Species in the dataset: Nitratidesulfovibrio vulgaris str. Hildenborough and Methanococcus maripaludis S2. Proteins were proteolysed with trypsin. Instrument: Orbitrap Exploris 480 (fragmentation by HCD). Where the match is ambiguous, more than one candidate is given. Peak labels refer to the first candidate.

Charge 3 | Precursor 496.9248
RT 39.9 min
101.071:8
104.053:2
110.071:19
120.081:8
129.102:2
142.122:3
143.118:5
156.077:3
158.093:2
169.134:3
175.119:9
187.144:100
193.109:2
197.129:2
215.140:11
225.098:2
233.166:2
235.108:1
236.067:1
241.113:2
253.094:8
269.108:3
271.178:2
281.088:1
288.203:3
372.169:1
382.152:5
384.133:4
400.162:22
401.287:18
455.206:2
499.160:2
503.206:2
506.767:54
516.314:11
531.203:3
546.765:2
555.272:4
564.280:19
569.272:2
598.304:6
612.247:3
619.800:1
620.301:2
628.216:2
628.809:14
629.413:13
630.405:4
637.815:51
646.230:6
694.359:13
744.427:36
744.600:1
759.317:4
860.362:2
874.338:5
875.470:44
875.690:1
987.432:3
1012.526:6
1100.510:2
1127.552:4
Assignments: 175.119: y1, 288.203: y2, 401.287: y3, 516.314: y4, 744.427: y6, 875.470: y7, 1012.526: y8, 506.767: y8²⁺, 1127.552: y9, 564.280: y9²⁺, 637.815: y10²⁺, 694.359: y11²⁺, 215.140: b2, 860.362: b7, 158.093: y1-NH3, 271.178: y2-NH3, 555.272: y9-H2O²⁺, 628.809: y10-H2O²⁺, 197.129: b2-H2O, 187.144: a2, 225.098: DH-CO internal, 241.113: HM-CO internal, 253.094: DH internal, 269.108: HM internal, 384.133: DHM internal, 400.162: FDH internal, 499.160: DHMD internal, 531.203: FDHM internal, 104.053: imm. M, 110.071: imm. H, 120.081: imm. F
Candidate: TLFDHMDLDLLR, almost certain, 99%
Mods: none | Chemical formula: C66H105N17O20S | Calculated mass: 1487.7442 Da | Precursor mass error: +5.6 ppm | Backbone bonds with an ion: 11 of 11 | Protein: (5-formylfuran-3-yl)methyl phosphate synthase (mfnB, Q6LZC1) | Protein positions: 159-170 | Protein's organism: Methanococcus maripaludis | Neutral mass: 1487.753 Da | Residues whose order the peaks leave open: none